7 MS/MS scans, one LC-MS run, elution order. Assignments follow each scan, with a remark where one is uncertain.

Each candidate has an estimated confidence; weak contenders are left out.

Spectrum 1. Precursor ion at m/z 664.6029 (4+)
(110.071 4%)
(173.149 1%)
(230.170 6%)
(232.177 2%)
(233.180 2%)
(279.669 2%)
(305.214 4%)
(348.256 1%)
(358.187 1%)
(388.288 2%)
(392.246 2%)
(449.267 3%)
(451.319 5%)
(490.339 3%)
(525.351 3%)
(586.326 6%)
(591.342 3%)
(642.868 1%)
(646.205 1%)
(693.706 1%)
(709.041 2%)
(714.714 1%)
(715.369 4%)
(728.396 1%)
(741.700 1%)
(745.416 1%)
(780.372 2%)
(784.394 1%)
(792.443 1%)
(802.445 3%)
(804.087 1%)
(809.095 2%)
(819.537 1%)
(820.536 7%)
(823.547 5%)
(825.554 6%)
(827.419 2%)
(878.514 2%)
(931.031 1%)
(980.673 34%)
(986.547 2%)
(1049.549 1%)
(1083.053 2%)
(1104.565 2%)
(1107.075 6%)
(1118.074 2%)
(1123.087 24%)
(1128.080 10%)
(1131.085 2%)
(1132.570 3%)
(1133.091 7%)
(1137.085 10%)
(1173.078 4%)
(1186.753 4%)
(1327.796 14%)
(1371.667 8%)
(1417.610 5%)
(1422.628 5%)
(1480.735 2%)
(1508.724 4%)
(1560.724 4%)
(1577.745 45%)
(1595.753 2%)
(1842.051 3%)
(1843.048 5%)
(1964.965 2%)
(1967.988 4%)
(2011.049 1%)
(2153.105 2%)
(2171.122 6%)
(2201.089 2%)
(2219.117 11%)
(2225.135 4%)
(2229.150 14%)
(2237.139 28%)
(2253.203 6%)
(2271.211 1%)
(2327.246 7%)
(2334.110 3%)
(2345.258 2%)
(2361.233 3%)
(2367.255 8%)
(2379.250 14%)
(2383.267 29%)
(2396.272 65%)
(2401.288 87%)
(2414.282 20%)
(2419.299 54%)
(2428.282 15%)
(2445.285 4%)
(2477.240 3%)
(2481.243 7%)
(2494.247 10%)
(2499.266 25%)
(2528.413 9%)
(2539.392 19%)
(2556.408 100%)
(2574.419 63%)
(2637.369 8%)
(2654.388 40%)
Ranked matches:
1. (tmtpro)-SGHESGQNNRHS(ph)PK(tmtpro)K(tmtpro) (90%)
Peak assignments: [(1577.745, "b12-98"), (980.673, "y3"), (1371.667, "b10"), (586.326, "b3"), (451.319, "y1"), (1843.048, "y11-98"), (1508.724, "b11"), (715.369, "b4"), (110.071, "imm. H"), (305.214, "cleaved tag"), (1186.753, "y5-98"), (1132.570, "y14^2"), (449.267, "b2"), (525.351, "y4-98^2"), (392.246, "b1"), (878.514, "y10-98^2"), (986.547, "y12-98^2"), (1480.735, "a11"), (784.394, "b5-18"), (358.187, "b4^2"), (642.868, "y5^2")]

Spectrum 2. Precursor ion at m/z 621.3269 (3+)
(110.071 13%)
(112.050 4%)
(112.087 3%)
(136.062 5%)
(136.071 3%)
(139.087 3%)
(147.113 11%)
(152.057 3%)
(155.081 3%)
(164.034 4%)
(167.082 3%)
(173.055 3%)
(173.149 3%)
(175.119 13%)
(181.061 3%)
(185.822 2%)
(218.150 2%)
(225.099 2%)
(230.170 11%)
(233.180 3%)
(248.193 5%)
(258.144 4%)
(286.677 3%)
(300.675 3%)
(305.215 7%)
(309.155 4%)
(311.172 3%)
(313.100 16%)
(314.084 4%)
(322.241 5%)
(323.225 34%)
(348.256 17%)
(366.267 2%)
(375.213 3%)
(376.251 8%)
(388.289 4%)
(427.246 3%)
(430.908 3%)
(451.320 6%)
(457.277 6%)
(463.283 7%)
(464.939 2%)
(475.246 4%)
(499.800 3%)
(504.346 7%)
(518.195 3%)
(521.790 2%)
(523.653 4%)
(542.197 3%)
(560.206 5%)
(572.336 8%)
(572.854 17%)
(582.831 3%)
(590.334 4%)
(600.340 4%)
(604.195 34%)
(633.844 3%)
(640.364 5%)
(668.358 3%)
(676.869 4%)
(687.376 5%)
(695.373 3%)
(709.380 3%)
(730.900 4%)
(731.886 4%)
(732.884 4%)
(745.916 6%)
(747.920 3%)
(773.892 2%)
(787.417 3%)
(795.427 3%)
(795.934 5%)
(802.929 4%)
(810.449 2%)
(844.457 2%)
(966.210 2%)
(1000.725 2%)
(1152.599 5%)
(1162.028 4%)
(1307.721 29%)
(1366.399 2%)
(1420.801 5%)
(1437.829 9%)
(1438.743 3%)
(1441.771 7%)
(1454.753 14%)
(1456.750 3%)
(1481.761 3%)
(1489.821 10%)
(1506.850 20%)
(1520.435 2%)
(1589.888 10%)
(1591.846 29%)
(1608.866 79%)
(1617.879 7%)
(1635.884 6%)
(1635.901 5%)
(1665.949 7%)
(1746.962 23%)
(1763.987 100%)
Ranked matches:
1. (tmtpro)-ASHSTSQLS(ph)QK(tmtpro) (45%)
2. (tmtpro)-ASHSTS(ph)QLSQK(tmtpro) (20%)
3. (tmtpro)-ASHST(ph)SQLSQK(tmtpro) (20%)
The peaks do not settle the modification site.
Peak assignments under the best match: [(348.256, "a1"), (110.071, "imm. H"), (376.251, "b1"), (305.215, "cleaved tag"), (463.283, "b2"), (451.320, "y1"), (687.376, "b4"), (600.340, "b3"), (582.831, "y8-98^2"), (300.675, "b3^2")]

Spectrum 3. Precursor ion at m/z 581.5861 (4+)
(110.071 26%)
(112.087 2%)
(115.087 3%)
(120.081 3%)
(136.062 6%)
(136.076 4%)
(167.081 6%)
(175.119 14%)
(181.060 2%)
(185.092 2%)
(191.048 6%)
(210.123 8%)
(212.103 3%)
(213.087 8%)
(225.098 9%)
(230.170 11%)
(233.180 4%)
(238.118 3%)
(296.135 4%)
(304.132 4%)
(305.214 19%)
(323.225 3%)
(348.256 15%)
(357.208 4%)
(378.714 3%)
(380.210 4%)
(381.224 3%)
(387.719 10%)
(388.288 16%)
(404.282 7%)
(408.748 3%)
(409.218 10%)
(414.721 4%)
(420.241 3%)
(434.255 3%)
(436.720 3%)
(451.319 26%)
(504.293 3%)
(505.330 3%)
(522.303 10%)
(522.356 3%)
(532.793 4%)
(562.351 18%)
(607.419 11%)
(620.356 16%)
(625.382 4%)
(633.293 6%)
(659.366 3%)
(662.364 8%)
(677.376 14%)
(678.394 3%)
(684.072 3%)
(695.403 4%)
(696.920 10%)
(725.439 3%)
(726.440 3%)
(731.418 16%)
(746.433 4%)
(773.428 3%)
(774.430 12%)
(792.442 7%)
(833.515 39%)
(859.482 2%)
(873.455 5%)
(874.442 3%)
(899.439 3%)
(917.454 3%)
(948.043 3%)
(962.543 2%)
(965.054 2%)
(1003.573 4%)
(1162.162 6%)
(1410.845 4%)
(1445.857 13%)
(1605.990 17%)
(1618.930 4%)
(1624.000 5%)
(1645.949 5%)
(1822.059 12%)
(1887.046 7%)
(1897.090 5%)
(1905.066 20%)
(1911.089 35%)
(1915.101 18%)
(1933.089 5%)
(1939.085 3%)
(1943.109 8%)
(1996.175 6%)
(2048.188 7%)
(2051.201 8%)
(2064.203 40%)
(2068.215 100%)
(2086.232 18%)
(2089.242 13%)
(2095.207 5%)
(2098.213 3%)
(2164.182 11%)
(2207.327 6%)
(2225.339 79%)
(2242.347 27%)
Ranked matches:
1. (tmtpro)-VTDGITK(tmtpro)S(ph)PEK(tmtpro)R (90%)
2. (tmtpro)-VTDGIT(ph)K(tmtpro)SPEK(tmtpro)R (10%)
The peaks do not settle the modification site.
Peak assignments under the best match: [(833.515, "y4"), (305.214, "cleaved tag"), (1605.990, "y9-98"), (620.356, "b3"), (175.119, "y1"), (677.376, "b4"), (1822.059, "y11-98"), (607.419, "y2"), (696.920, "b8-98^2"), (404.282, "b1"), (1162.162, "prec^2"), (1618.930, "b10-98"), (505.330, "b2"), (659.366, "b4-18"), (408.748, "y4-17^2"), (112.087, "imm. R-17")]

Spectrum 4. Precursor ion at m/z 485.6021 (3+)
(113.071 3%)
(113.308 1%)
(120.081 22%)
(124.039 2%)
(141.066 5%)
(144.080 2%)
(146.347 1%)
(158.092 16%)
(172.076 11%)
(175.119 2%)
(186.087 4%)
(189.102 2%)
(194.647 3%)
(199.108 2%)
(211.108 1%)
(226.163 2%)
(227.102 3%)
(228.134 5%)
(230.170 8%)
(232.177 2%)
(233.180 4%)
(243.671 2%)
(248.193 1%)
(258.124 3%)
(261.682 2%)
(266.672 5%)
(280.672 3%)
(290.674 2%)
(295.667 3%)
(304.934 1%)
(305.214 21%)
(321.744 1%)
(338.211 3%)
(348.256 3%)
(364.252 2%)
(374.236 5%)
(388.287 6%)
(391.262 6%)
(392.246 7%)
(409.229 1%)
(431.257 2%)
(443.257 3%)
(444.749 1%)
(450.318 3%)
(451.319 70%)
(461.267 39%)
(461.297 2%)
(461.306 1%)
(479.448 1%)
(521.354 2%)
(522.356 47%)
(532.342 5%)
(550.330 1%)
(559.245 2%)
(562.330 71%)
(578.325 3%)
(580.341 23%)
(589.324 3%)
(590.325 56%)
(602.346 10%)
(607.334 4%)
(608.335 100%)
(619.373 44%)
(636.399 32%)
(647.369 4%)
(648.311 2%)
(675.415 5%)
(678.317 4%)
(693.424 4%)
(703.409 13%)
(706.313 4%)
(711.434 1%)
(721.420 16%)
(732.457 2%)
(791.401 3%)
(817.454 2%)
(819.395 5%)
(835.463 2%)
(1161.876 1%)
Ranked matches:
1. (tmtpro)-SS(ph)FLNAK(tmtpro) (98%)
Peak assignments: [(608.335, "b3-98"), (451.319, "y1"), (522.356, "y2"), (619.373, "y3-17"), (461.267, "b2-98"), (636.399, "y3"), (120.081, "imm. F"), (305.214, "cleaved tag"), (158.092, "internal NA-28"), (721.420, "b4-98"), (392.246, "b1"), (819.395, "b4"), (228.134, "internal LN"), (706.313, "b3"), (678.317, "a3"), (186.087, "internal NA"), (791.401, "a4"), (732.457, "y4-17"), (226.163, "y1^2"), (559.245, "b2"), (261.682, "y2^2"), (364.252, "a1"), (835.463, "b5-98")]

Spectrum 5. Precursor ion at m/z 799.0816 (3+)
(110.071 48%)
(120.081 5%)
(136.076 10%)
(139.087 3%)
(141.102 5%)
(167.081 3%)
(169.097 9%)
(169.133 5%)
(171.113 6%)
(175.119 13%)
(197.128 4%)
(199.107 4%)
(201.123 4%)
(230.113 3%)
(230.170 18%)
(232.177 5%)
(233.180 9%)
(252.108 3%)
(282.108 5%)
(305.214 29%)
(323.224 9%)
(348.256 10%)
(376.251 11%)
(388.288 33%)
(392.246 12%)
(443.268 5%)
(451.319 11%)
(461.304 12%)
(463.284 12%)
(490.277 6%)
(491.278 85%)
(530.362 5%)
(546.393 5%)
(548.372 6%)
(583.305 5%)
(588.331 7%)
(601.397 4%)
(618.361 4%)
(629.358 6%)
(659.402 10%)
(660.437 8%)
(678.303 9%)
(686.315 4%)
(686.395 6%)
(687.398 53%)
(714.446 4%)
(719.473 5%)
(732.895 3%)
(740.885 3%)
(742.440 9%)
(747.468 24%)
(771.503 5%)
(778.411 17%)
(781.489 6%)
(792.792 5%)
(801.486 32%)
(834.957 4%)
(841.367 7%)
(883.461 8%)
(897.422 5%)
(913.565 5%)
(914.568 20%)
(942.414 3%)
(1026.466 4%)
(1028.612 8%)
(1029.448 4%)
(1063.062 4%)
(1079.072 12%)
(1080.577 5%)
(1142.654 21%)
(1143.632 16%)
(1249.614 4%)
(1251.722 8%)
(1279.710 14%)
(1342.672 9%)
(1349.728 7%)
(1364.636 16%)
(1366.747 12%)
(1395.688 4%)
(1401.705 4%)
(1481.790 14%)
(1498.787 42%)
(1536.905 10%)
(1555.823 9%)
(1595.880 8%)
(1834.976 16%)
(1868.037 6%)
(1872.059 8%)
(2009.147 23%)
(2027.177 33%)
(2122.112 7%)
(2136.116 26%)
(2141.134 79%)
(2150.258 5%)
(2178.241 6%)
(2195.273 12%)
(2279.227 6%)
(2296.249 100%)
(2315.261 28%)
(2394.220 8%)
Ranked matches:
1. (tmtpro)-SAPS(ph)IPK(tmtpro)ENFSC(cam)LTR (90%)
Peak assignments: [(305.214, "cleaved tag"), (778.411, "y10^2"), (1834.976, "y13-98"), (1481.790, "b8-17"), (175.119, "y1"), (392.246, "b1"), (463.284, "b2"), (1555.823, "y10"), (742.440, "b5-98"), (629.358, "b4-98"), (120.081, "imm. F"), (897.422, "y7"), (1026.466, "y8"), (834.957, "y11^2")]

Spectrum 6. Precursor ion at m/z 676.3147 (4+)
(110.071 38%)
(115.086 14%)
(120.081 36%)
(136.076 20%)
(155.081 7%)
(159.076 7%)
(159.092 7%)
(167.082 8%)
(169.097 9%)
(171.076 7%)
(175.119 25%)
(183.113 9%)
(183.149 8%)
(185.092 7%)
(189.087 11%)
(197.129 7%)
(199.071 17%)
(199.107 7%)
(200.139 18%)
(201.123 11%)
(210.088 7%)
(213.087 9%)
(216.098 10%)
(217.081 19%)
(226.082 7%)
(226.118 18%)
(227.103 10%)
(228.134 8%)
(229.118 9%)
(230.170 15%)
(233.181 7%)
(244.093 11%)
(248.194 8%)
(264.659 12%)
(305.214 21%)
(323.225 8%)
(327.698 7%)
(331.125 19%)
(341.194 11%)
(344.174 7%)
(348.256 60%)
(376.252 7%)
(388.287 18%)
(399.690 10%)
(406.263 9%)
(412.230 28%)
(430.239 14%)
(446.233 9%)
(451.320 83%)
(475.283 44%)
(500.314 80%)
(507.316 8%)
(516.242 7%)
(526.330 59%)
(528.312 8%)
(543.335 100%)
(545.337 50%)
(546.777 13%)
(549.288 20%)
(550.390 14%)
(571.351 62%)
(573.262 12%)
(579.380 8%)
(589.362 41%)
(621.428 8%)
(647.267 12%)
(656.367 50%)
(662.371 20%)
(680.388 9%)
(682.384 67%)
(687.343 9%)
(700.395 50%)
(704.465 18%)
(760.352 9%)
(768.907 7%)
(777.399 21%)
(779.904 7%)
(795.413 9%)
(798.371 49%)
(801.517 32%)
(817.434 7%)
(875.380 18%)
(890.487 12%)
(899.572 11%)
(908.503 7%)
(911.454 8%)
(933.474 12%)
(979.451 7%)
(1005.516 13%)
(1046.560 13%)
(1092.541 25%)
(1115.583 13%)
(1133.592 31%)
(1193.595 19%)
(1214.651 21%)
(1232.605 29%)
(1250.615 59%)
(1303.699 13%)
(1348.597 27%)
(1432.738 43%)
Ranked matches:
1. (tmtpro)-TS(ph)PQLSENLGTSDLDLHAS(ph)PR (99%)
Peak assignments: [(1250.615, "y12-98"), (700.395, "b4-98"), (798.371, "b4"), (475.283, "b2-98"), (110.071, "imm. H"), (412.230, "y4-98"), (1348.597, "y12"), (1092.541, "y10-98"), (175.119, "y1"), (305.214, "cleaved tag"), (777.399, "y7-98"), (662.371, "y6-98"), (549.288, "y5-98"), (331.125, "internal SEN"), (1193.595, "y11-98"), (875.380, "y7"), (1005.516, "y9-98"), (546.777, "y10-98^2"), (890.487, "y8-98"), (647.267, "y5"), (573.262, "b2"), (341.194, "y3-98"), (760.352, "y6"), (406.263, "b1"), (911.454, "b5")]

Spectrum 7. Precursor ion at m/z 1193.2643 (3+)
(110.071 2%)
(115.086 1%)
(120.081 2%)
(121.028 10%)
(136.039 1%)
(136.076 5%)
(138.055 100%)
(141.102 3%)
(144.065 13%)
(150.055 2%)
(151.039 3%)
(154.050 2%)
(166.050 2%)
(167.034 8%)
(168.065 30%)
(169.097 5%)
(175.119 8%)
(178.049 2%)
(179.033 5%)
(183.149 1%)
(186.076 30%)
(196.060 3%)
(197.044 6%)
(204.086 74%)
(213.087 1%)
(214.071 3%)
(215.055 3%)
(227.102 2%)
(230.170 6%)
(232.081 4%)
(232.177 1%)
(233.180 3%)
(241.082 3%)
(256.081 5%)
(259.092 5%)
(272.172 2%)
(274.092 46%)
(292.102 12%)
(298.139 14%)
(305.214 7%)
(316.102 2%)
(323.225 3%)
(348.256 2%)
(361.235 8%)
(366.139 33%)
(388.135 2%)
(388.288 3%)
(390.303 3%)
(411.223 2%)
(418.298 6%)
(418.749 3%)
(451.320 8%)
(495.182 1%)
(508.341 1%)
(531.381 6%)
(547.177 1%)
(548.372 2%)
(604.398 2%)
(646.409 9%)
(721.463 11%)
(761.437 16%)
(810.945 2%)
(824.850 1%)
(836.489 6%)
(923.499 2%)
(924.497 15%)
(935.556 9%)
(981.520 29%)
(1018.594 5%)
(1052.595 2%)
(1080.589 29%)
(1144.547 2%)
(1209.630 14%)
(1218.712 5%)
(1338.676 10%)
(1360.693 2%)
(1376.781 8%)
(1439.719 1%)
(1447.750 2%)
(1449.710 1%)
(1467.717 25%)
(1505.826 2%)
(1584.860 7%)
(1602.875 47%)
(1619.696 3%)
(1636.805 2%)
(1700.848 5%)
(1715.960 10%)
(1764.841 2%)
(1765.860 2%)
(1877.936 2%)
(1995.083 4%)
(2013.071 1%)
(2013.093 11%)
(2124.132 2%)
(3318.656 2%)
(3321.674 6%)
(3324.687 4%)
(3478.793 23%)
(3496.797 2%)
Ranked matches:
1. (tmtpro)-LIDDYGVEEEPAELPEGTSLT(ph)VDNK(tmtpro)R (90%)
2. (tmtpro)-LIDDYGVEEEPAELPEGTS(ph)LTVDNK(tmtpro)R (10%)
The peaks do not settle the modification site.
Peak assignments under the best match: [(1602.875, "y12-98"), (1080.589, "b7"), (981.520, "b6"), (1467.717, "b10"), (761.437, "b4"), (924.497, "b5"), (1209.630, "b8"), (298.139, "internal EPA"), (2013.093, "y16-98"), (721.463, "y3"), (1715.960, "y13-98"), (1338.676, "b9"), (646.409, "b3"), (935.556, "y5"), (1376.781, "y10-98"), (175.119, "y1"), (361.235, "y3^2"), (305.214, "cleaved tag"), (418.298, "b1"), (531.381, "b2"), (836.489, "y4"), (136.076, "imm. Y"), (1700.848, "y12"), (1218.712, "y8-98"), (1018.594, "y6-98"), (418.749, "y4^2"), (390.303, "a1"), (1505.826, "y11-98"), (388.135, "internal EEE"), (411.223, "internal PAEL"), (1052.595, "a7"), (1764.841, "b13"), (1877.936, "b14"), (1439.719, "a10"), (1449.710, "b10-18")]

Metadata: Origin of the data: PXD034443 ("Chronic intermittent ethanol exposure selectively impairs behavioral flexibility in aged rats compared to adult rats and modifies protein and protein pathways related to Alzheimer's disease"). Species of origin: Rattus norvegicus. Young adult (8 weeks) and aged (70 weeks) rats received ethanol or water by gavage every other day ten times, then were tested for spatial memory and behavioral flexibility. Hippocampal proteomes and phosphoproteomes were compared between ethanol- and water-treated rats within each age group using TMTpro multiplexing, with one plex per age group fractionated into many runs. Sample details: material: hippocampus; time: aged (70 weeks old at start); extract: phosphopeptide enrichment; tmt mix: ethanol gavage and water gavage rats; fraction: 4. The proteins had been digested by trypsin. Instrument | Q Exactive HF.